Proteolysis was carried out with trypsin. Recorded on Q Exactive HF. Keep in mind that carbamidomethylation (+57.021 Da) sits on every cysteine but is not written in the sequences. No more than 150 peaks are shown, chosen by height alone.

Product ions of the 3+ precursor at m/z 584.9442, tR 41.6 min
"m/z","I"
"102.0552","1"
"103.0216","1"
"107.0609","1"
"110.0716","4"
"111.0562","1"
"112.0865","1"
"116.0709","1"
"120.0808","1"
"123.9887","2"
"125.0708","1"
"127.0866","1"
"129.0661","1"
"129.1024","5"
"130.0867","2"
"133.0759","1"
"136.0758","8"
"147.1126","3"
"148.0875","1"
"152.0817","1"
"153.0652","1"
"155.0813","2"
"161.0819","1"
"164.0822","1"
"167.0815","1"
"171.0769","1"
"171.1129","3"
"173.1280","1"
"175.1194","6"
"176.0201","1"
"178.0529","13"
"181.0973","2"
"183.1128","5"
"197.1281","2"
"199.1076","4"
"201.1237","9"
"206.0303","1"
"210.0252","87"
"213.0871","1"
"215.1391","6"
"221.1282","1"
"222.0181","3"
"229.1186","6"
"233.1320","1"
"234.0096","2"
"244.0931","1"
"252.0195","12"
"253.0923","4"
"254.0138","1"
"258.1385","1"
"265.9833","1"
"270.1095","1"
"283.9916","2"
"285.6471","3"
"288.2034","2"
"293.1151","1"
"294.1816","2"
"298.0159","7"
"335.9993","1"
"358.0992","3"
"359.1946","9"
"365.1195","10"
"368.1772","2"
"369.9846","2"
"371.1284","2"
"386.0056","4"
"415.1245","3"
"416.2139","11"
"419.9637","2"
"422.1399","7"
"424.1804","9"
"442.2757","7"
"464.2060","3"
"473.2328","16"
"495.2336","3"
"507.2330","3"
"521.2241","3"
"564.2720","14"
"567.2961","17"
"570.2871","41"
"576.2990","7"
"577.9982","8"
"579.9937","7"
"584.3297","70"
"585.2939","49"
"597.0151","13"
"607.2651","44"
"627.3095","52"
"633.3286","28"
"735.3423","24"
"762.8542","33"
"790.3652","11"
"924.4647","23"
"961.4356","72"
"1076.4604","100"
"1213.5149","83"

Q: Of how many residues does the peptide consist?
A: 18 residues long.

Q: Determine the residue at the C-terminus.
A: K, lysine.

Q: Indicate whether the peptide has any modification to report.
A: No modification to report.

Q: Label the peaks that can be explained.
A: 147.1126: y1 | 359.1946: y3 | 416.2139: y4 | 473.2328: y5 | 570.2871: y6 | 285.6471: y6++ | 627.3095: y7 | 790.3652: y8 | 961.4356: y11 | 1076.4604: y12 | 1213.5149: y13 | 607.2651: y13++ | 762.8542: y16++ | 229.1186: b2 | 129.1024: y1-H2O | 130.0867: y1-NH3 | 201.1237: a2 | 127.0866: internal GP-CO | 155.0813: internal GP | 171.1129: internal PT-CO | 181.0973: internal PT-H2O | 197.1281: internal TI-H2O | 199.1076: internal PT | 213.0871: internal DP | 215.1391: internal TI | 253.0923: internal HD | 270.1095: internal GPD | 424.1804: internal PGGPD | 110.0716: imm. H | 136.0758: imm. Y

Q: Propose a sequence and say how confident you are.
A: IDPTIHDGGGYGPGGPDK
Confidence in the match: very strong

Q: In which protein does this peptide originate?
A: Fibronectin type-III domain-containing protein (CHLRE_13g590400v5, A8IW64), residues 151 to 168.

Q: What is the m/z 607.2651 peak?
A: Ion y13++ is the peak at m/z 607.2651: the last 13 residues (HDGGGYGPGGPDK), charge 2+.